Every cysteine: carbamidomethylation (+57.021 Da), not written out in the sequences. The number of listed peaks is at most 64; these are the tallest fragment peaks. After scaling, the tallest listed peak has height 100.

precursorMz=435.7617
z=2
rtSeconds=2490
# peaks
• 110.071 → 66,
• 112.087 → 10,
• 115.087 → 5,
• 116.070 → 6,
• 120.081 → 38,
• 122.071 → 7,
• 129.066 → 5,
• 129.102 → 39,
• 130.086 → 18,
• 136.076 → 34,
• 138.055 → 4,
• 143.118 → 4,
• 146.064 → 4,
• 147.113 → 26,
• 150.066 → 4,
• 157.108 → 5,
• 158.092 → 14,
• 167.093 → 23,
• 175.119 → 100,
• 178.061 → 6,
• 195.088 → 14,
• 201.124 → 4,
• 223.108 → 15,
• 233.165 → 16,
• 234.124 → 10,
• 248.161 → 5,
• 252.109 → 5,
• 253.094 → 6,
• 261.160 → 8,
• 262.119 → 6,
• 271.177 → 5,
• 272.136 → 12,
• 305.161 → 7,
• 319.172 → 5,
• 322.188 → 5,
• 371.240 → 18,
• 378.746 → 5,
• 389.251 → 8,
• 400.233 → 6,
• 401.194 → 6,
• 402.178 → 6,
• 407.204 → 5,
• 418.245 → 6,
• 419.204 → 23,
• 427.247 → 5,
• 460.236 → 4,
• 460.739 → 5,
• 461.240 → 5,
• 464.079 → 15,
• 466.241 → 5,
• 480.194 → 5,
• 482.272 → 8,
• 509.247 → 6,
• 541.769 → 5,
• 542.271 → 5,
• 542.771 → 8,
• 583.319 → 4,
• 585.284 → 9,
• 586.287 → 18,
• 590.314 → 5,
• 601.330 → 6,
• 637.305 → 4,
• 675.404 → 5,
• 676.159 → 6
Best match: RLPDKNK 45% or RLPDTLR 10% or other 45%
Observed mass: 869.509 Da
Marked peaks for the first candidate:
immonium R-NH3 112.09
y1-H2O 129.10
y1-NH3 130.09
y1 147.11
y3-H2O 371.24
y3 389.25
p-NH3(2+) 427.25
b4 482.27
y5-H2O 583.32
y5 601.33

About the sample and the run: Proteins were proteolysed with trypsin. Spectra were recorded on Orbitrap Exploris 480 using HCD fragmentation.